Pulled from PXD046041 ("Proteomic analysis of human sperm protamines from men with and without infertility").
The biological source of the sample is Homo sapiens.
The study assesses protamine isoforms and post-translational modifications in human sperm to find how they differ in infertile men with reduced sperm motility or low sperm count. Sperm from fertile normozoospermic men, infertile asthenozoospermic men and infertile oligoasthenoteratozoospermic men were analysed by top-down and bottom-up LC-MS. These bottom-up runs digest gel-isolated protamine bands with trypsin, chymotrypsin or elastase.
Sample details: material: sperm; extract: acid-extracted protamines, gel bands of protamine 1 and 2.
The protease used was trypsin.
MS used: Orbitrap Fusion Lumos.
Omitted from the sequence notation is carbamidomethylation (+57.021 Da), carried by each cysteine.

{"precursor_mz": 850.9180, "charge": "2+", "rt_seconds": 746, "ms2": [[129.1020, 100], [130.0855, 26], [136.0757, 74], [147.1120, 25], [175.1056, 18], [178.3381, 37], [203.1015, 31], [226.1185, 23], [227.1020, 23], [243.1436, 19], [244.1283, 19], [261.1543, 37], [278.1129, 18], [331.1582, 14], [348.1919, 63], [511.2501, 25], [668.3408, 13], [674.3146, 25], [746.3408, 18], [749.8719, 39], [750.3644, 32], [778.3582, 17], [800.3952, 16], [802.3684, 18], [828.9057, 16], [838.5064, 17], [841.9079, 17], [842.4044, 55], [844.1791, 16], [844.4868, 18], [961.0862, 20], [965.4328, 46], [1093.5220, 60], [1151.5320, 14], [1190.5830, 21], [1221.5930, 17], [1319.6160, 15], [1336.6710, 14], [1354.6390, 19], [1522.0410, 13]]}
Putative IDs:
1) TTYNKKYQYYSNK (very high, 99%)
Mods: none | Monoisotopic mass: 1699.8206 Da | Share of listed intensity explained: 70% | Taxon: Homo sapiens | Order not shown by the fragments: N4-K5
Assignments: 129.1020 = y1-H2O+, 136.0757 = Y immonium, 348.1919 = y3+, 1093.5220 = y8+, 842.4044 = p-NH3++, 965.4328 = y7+, 749.8719 = y11++, 261.1543 = y2+, 203.1015 = b2+, 130.0855 = y1-NH3+, 674.3146 = y5+, 147.1120 = y1+, 511.2501 = y4+, 1190.5830 = b9+, 244.1283 = y2-NH3+, 243.1436 = y2-H2O+, 802.3684 = y6+, 175.1056 = a2+, 278.1129 = int. YN, 841.9079 = p-H2O++, 800.3952 = y12++, 331.1582 = y3-NH3+, 668.3408 = y10++